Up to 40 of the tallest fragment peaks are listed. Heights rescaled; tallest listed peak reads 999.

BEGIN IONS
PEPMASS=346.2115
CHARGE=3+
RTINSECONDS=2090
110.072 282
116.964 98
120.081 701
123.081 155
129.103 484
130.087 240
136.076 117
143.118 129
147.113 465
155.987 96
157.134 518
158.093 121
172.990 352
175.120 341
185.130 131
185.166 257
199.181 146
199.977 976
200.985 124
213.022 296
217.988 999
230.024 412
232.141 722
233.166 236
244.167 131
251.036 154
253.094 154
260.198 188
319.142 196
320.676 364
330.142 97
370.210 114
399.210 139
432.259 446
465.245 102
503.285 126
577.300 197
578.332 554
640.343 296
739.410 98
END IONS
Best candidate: ALLVHDLQK
Estimated probability: 95%
Other possibilities: none
Calculated mass: 1035.6077 Da | Backbone bonds with an ion: 5 of 8 | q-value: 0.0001 | Source protein: Golgi-specific brefeldin A-resistance guanine nucleotide exchange factor 1 (GBF1, Q92538) | Neutral mass: 1035.613 Da | Order not shown by the fragments: A1-L2, D6-Q8
Fragment matches: y1 +K (147.113) | y4 +DLQ (503.285) | y5 +H (640.343) | y5(2+) (320.676) | y6 +V (739.410) | y6(2+) (370.210) | b2 +AL (185.130) | y1-18 (129.103) | y1-17 (130.087) | a2 (157.134) | int LVHD (465.245) | Imm-H (110.072)

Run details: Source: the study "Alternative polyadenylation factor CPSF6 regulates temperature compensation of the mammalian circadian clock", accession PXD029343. The origin of the sample is Homo sapiens. Conditions of this sample: strain: U-2 OS; material: cells. The peptides come from proteins digested with trypsin. Spectra from Q Exactive HF, fragmentation method HCD.